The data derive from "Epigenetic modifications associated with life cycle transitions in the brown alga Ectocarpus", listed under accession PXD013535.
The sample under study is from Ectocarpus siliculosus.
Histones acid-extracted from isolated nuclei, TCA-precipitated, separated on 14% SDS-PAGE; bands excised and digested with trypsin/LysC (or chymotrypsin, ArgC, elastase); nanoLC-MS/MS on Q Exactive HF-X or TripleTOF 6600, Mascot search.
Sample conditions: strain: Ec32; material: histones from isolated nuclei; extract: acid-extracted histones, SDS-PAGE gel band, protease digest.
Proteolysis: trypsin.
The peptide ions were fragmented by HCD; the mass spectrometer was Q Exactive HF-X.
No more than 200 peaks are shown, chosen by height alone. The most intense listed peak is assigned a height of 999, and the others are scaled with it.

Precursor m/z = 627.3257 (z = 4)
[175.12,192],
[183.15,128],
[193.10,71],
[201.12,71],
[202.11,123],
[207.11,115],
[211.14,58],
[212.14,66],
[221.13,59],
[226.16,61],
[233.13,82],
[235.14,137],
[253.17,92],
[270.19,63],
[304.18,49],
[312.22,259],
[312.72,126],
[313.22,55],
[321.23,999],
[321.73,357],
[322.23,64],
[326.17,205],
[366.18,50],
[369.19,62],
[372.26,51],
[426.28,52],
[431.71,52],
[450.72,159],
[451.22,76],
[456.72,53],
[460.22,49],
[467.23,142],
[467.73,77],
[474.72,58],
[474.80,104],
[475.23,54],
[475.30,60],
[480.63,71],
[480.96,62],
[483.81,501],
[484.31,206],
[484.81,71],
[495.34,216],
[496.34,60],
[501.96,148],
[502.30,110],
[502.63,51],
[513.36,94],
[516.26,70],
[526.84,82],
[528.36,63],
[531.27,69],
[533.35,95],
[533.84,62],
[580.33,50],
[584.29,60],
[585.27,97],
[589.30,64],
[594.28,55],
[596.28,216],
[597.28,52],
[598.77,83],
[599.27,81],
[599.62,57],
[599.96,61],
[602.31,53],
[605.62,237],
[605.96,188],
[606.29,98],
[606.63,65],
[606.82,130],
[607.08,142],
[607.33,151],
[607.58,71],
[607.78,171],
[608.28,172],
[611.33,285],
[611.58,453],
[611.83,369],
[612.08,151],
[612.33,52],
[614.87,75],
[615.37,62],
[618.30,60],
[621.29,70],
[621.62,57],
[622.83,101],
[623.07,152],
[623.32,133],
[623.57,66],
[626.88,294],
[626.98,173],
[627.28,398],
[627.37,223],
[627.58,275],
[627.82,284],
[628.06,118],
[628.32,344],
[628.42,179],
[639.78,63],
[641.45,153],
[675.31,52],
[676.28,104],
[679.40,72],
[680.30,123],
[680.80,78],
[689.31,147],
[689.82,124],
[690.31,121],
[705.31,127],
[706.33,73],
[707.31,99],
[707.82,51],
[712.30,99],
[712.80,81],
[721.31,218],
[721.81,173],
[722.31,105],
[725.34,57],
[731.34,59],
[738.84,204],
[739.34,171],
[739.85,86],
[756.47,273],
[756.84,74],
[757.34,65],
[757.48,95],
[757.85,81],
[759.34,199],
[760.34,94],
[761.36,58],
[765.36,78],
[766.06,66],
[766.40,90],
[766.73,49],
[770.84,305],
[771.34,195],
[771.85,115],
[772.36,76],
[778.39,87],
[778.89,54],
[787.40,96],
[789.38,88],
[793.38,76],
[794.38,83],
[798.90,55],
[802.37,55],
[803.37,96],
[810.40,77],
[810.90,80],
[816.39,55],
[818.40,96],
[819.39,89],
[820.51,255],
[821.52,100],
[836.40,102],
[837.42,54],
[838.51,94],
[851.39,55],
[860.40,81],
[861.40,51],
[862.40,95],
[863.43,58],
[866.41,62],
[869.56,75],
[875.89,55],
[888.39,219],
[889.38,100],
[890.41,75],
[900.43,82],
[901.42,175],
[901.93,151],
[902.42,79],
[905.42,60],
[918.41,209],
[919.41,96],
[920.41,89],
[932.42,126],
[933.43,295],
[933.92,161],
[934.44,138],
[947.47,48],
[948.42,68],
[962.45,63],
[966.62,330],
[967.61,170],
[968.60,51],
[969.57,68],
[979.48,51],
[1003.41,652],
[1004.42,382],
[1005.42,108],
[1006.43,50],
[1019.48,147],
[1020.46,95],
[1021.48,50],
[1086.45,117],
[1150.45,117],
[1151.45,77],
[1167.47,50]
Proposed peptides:
1. FREYYEDM[Oxidation]KYVPLDLRPKK (0.99)
Molecular formula: C116H176N28O32S; Mass error: +0.4 ppm; Explained intensity: 40%; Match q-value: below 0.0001; From protein: Ribosomal protein L35, isoform CRA_b (Esi_0026_0025, D8LJI2); Taxon: Ectocarpus siliculosus; Precursor neutral mass: 2505.274 Da; Order not shown by the fragments: F1-R2, E3-Y4, P17-K18
Assignments: 372.26 y3, 528.36 y4, 641.45 y5, 321.23 y5²⁺, 756.47 y6, 869.56 y7, 966.62 y8, 483.81 y8²⁺, 614.87 y10²⁺, 501.96 y12³⁺, 304.18 b2, 596.28 b4, 759.34 b5, 888.39 b6, 1003.41 b7, 1150.45 b8, 639.78 b9²⁺, 721.31 b10²⁺, 770.84 b11²⁺, 933.43 b14²⁺, 787.40 b18³⁺, 426.28 y7-H2O²⁺, 474.80 y8-H2O²⁺, 1086.45 b8-CH4SO, 611.33 prec-CH4SO⁴⁺, 622.83 prec-H2O⁴⁺, 623.07 prec-NH3⁴⁺, 326.17 int(PLD), 495.34 int(LRPK), 321.73 y5²⁺+i, 322.23 y5²⁺+2i, 475.30 y8-H2O²⁺+i, 484.31 y8²⁺+i, 484.81 y8²⁺+2i, 502.30 y12³⁺+i, 502.63 y12³⁺+2i, 597.28 b4+i, 611.58 prec-CH4SO⁴⁺+i, 611.83 prec-CH4SO⁴⁺+2i, 612.08 prec-CH4SO⁴⁺+3i, 615.37 y10²⁺+i, 623.32 prec-NH3⁴⁺+i, 721.81 b10²⁺+i, 757.48 y6+i, 760.34 b5+i, 771.34 b11²⁺+i, 771.85 b11²⁺+2i, 889.38 b6+i, 967.61 y8+i, 1004.42 b7+i, 1005.42 b7+2i, 1151.45 b8+i